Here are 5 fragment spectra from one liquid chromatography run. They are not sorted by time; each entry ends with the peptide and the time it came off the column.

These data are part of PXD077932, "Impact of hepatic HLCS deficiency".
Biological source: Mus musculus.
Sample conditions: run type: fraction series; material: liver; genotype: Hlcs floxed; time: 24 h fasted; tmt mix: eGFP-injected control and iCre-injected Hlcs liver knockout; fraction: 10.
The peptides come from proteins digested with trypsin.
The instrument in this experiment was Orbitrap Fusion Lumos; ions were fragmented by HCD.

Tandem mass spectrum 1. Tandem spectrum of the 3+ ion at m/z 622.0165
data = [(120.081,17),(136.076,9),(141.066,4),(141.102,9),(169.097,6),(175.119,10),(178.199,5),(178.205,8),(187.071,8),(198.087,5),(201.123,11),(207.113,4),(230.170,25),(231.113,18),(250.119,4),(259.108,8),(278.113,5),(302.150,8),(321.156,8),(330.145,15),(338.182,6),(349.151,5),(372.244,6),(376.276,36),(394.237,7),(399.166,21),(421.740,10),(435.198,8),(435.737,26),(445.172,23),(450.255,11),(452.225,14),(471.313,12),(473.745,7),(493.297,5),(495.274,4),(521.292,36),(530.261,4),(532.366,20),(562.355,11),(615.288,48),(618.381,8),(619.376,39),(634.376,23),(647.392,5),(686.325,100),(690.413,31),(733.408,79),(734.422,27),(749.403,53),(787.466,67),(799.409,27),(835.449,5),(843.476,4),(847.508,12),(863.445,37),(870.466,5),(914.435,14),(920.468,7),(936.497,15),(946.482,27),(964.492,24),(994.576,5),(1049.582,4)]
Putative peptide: (+229.16)-AAVFN(+0.98)HFISDGVK(+229.16), 98%
Peaks accounted for: [(733.408, "b5"), (376.276, "y1"), (734.422, "y5"), (435.737, "b6^2"), (230.170, "whole tag"), (532.366, "y3"), (120.081, "F immonium"), (471.313, "b3"), (847.508, "y6"), (618.381, "b4"), (372.244, "b2"), (870.466, "b6"), (647.392, "y4"), (994.576, "y7")]
Eluted at 63.4 min

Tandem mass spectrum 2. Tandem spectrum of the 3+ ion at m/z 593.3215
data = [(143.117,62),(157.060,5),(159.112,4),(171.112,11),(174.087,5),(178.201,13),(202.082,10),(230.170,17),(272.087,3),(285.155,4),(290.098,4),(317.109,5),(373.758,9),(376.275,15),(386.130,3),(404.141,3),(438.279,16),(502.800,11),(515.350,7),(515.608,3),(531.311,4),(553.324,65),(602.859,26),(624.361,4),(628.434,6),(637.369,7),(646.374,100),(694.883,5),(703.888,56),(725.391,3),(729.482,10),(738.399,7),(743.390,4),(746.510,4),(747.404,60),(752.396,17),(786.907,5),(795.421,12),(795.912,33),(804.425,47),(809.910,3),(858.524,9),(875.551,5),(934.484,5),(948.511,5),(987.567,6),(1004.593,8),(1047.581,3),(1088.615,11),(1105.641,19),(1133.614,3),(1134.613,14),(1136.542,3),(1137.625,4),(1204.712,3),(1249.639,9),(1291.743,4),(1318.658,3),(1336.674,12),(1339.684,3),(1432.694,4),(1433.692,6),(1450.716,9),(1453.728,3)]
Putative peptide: GLNSDSVTEETLRK(+229.16), 99%
Peaks accounted for: [(646.374, "y9^2"), (553.324, "y7^2"), (143.117, "a2"), (747.404, "y11^2"), (703.888, "y10^2"), (804.425, "y12^2"), (795.912, "y12-NH3^2"), (602.859, "y8^2"), (1105.641, "y7"), (230.170, "whole tag"), (438.279, "y5^2"), (376.275, "y1"), (795.421, "y12-H2O^2"), (1088.615, "y7-NH3"), (502.800, "y6^2"), (171.112, "b2"), (729.482, "y4-NH3"), (202.082, "internal NS"), (373.758, "y4^2"), (858.524, "y5-NH3"), (1004.593, "y6"), (515.350, "y2-NH3"), (738.399, "y11-H2O^2"), (637.369, "y9-H2O^2"), (987.567, "y6-NH3"), (628.434, "y3-NH3"), (875.551, "y5"), (694.883, "y10-H2O^2"), (174.087, "internal NS-CO"), (317.109, "internal NSD"), (746.510, "y4"), (1291.743, "y9"), (285.155, "b3"), (290.098, "internal SDS"), (272.087, "internal SDS-H2O"), (404.141, "internal NSDS"), (1204.712, "y8")]
Eluted at 41.3 min

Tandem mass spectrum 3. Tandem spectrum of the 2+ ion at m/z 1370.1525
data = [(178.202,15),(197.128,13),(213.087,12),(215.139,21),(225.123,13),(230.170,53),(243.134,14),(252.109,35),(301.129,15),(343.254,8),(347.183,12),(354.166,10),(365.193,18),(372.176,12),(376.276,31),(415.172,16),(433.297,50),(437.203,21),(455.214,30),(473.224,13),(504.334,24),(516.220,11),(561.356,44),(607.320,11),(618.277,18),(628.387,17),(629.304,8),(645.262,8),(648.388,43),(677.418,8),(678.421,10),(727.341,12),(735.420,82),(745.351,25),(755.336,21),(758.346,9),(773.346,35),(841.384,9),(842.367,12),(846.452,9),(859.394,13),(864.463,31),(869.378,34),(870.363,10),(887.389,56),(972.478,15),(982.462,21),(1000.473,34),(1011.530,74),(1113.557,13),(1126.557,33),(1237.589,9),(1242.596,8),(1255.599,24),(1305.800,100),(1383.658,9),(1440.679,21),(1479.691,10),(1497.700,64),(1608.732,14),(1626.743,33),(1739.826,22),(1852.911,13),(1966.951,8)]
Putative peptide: EIETYHNLLEGGQEDFESSGAGK(+229.16), 99%
Peaks accounted for: [(735.420, "y6"), (1011.530, "y8"), (1497.700, "y13"), (887.389, "b7"), (230.170, "whole tag"), (433.297, "y2"), (561.356, "y4"), (648.388, "y5"), (773.346, "b6"), (252.109, "internal HN"), (1000.473, "b8"), (869.378, "b7-H2O"), (1126.557, "y9"), (1626.743, "y14"), (864.463, "y7"), (376.276, "y1"), (455.214, "b4-H2O"), (745.351, "a6"), (1255.599, "y10"), (504.334, "y3"), (1739.826, "y15"), (982.462, "b8-H2O"), (215.139, "a2"), (755.336, "b6-H2O"), (1440.679, "y12"), (365.193, "internal HNL"), (618.277, "b5-H2O"), (415.172, "internal YHN"), (301.129, "internal YH"), (972.478, "a8"), (1608.732, "y14-H2O"), (243.134, "b2"), (225.123, "b2-H2O"), (1852.911, "y16"), (473.224, "b4"), (859.394, "a7"), (1113.557, "b9"), (372.176, "b3"), (516.220, "internal TYHN"), (354.166, "b3-H2O"), (870.363, "b7-NH3"), (1479.691, "y13-H2O"), (846.452, "y7-H2O"), (1237.589, "y10-H2O"), (1383.658, "y11"), (1242.596, "b10"), (1966.951, "y17")]
Eluted at 58.5 min

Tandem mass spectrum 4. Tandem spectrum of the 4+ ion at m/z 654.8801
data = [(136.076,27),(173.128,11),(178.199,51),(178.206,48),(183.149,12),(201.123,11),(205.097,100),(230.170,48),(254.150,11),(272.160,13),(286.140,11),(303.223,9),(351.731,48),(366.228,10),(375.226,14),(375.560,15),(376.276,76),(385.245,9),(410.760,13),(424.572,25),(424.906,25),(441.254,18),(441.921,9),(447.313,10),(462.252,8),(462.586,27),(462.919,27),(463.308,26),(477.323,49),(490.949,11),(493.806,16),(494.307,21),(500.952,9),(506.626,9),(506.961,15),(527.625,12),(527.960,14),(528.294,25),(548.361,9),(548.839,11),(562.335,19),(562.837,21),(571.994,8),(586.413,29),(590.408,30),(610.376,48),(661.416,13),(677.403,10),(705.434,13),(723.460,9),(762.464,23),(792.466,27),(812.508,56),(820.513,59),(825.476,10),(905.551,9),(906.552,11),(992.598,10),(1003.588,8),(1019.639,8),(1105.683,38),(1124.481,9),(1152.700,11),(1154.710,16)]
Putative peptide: (+229.16)-K(+229.16)N(+0.98)GGLGHM(+15.99)NITLLSDITK(+229.16), 99%
Peaks accounted for: [(376.276, "y1"), (477.323, "y2"), (351.731, "b2^2"), (230.170, "whole tag"), (590.408, "y3"), (792.466, "y5"), (562.837, "b7^2 iso1"), (562.335, "b7^2"), (493.806, "b6^2"), (375.560, "b7^3 iso1"), (375.226, "b7^3"), (705.434, "y4"), (905.551, "y6"), (462.252, "b9^3")]
Eluted at 60.7 min

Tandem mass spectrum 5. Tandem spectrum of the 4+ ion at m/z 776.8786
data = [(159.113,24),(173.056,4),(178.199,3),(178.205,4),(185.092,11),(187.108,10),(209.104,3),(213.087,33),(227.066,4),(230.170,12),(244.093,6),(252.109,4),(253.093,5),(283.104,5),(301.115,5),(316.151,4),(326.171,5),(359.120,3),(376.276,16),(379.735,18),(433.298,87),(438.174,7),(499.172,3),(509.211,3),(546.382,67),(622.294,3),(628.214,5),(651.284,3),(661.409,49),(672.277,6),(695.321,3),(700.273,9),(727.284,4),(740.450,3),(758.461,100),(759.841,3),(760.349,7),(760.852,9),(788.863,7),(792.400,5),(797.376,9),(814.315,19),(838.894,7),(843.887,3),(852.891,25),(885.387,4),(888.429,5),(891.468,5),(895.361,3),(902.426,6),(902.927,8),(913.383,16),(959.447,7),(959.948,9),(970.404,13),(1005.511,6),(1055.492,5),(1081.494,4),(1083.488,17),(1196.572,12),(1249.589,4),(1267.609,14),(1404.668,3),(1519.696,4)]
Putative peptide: SVESC(+57.02)HNVGLLAHDGQVNEDGQPDLGK(+229.16), 99%
Peaks accounted for: [(758.461, "y5"), (433.298, "y2"), (546.382, "y3"), (661.409, "y4"), (213.087, "internal PD"), (852.891, "b16^2"), (159.113, "a2"), (814.315, "b7"), (379.735, "y5^2"), (1083.488, "b10"), (376.276, "y1"), (913.383, "b8"), (1267.609, "b12"), (970.404, "b9"), (230.170, "whole tag"), (1196.572, "b11"), (185.092, "internal PD-CO"), (187.108, "b2"), (760.852, "b14^2 iso1"), (959.948, "b18^2 iso1"), (700.273, "b6"), (902.927, "b17^2 iso1"), (760.349, "b14^2"), (788.863, "b15^2"), (438.174, "internal HDGQ"), (959.447, "b18^2"), (244.093, "internal NE"), (902.426, "b17^2"), (672.277, "a6"), (301.115, "internal DGQ"), (253.093, "internal HD"), (1055.492, "a10"), (326.171, "internal PDL"), (885.387, "a8"), (316.151, "b3"), (1519.696, "b14"), (1249.589, "b12-H2O"), (252.109, "internal HN"), (173.056, "internal DG"), (740.450, "y5-H2O"), (359.120, "internal NED"), (843.887, "b16-H2O^2"), (499.172, "internal SC(+57.02)HN"), (1404.668, "b13"), (209.104, "internal AH")]
Eluted at 47.6 min